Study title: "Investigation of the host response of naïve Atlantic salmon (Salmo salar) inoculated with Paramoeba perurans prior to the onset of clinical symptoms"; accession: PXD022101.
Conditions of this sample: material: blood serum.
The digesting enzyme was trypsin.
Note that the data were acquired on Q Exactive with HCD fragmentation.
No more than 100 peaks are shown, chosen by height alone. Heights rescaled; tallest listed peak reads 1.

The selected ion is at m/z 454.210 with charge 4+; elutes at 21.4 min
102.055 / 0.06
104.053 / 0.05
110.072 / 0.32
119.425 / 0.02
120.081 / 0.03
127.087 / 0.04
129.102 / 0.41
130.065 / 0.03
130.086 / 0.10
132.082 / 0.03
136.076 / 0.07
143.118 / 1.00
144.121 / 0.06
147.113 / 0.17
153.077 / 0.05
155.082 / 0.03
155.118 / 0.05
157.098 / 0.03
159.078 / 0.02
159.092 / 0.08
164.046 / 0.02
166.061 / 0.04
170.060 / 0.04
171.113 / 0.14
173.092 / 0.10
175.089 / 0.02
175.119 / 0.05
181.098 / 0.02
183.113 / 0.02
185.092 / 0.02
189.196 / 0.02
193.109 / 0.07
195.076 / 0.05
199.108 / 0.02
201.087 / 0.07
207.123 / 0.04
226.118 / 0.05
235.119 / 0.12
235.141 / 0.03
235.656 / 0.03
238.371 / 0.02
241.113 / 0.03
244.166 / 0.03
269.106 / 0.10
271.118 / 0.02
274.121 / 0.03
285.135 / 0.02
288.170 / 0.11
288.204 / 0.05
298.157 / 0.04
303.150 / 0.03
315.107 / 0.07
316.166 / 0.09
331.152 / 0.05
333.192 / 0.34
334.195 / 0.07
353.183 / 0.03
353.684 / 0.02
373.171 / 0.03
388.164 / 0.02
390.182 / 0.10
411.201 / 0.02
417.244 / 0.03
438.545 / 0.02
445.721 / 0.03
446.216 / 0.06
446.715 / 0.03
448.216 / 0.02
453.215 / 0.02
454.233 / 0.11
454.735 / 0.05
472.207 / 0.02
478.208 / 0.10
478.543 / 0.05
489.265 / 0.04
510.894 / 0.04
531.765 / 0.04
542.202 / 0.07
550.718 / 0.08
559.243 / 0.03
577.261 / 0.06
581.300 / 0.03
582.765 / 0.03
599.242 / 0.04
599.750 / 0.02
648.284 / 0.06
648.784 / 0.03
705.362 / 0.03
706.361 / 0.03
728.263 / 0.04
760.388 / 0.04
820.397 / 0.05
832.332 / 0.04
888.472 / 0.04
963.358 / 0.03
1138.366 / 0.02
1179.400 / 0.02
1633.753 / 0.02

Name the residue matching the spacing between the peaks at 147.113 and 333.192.
Delta = 186.079; match: tryptophan (W) (residue mass 186.079).

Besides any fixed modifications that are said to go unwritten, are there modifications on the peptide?
No modifications to list.

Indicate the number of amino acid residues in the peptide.
16 residues in total.

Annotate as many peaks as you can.
102.055 immonium E | 104.053 immonium M | 110.072 immonium H | 129.102 y1-H2O | 130.086 y1-NH3 | 143.118 a2 | 144.121 a2 iso1 | 147.113 y1 | 159.078 int(GT) | 159.092 immonium W | 171.113 b2 | 207.123 int(PH-CO) | 235.119 int(PH) | 241.113 int(HM-CO) | 269.106 int(HM) | 316.166 y2-NH3 | 333.192 y2 | 334.195 y2 iso1 | 353.183 y5^2 | 353.684 y5^2 iso1 | 373.171 int(DKE) | 446.216 y7^2 | 446.715 y7^2 iso1 | 448.216 y3 | 478.208 y12^3 | 478.543 y12^3 iso1 | 559.243 y4-H2O | 577.261 y4 | 582.765 y10^2 | 648.284 y11^2 | 648.784 y11^2 iso1 | 705.362 y5 | 820.397 y6

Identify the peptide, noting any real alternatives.
GLNPHMGTDADKEDWK (confident)

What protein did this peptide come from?
L-lactate dehydrogenase (ldha, B5DG39), residues 213 to 228.

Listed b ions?
b2.

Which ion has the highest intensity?
That's a2 at m/z 143.118, in other words the first 2 residues (GL), charge 1+, minus CO.

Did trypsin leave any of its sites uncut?
Yes: after K12 (1 in all).